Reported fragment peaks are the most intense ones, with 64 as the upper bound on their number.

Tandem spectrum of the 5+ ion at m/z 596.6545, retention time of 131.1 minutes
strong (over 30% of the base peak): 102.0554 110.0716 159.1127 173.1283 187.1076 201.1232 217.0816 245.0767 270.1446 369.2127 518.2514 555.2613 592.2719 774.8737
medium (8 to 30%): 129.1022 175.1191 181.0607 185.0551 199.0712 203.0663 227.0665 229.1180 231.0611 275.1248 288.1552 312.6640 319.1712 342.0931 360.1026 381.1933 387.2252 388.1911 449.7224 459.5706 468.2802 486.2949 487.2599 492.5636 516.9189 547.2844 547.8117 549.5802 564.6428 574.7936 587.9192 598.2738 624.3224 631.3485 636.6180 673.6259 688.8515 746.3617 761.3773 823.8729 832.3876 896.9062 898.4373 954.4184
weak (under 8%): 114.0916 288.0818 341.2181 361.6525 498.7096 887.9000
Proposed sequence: SVTVVEDDEDEDGDDLLHHHHVS(+79.97)GSR 0.90; else SVTVVEDDEDEDGDDLLHHHHVSGS(+79.97)R 0.10
Modifications: phosphorylation on S23
Calculated monoisotopic mass: 2978.2316 Da
Matched intensity: 79%
Taxon: Homo sapiens
Observed mass: 2978.236 Da
Stretches of unproven order: S1-V2, E6-E11, G13-H18, H21-S23, G24-S25
Fragment annotation, assuming the first: 102.0554 (immonium E), 110.0716 (immonium H), 159.1127 (a2), 173.1283 (int VT-CO), 175.1191 (y1), 187.1076 (b2), 201.1232 (int VT), 203.0663 (int DD-CO), 217.0816 (int ED-CO), 227.0665 (int ED-H2O), 229.1180 (int VE), 231.0611 (int DD), 245.0767 (int ED), 270.1446 (b3-H2O), 275.1248 (int HH), 288.0818 (int DGD), 288.1552 (b3), 312.6640 (y6-H3PO4^2), 319.1712 (y3), 342.0931 (int EDD-H2O), 360.1026 (int EDD), 361.6525 (y6^2), 369.2127 (b4-H2O), 381.1933 (y7-H3PO4^2), 387.2252 (b4), 388.1911 (y4-H3PO4), 449.7224 (y8-H3PO4^2), 468.2802 (b5-H2O), 486.2949 (b5), 487.2599 (y5-H3PO4), 498.7096 (y8^2), 518.2514 (y9-H3PO4^2), 549.5802 (y14^3), 574.7936 (y10-H3PO4^2), 587.9192 (y15^3), 624.3224 (y6-H3PO4), 631.3485 (y11-H3PO4^2), 688.8515 (y12-H3PO4^2), 746.3617 (y13-H3PO4^2), 761.3773 (y7-H3PO4), 774.8737 (y14-H3PO4^2), 823.8729 (y14^2), 832.3876 (y15-H3PO4^2), 896.9062 (y16-H3PO4^2), 898.4373 (y8-H3PO4), 954.4184 (y17-H3PO4^2)

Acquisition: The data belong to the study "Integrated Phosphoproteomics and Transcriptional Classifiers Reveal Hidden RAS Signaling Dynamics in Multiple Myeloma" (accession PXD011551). The sample was taken from Homo sapiens. Recorded for this sample: health: multiple myeloma; strain: AMO-1; extract: phosphopeptide enrichment (Fe3+-IMAC). Digested with trypsin. The fragmentation method was HCD, and the measurements were made on Q Exactive Plus.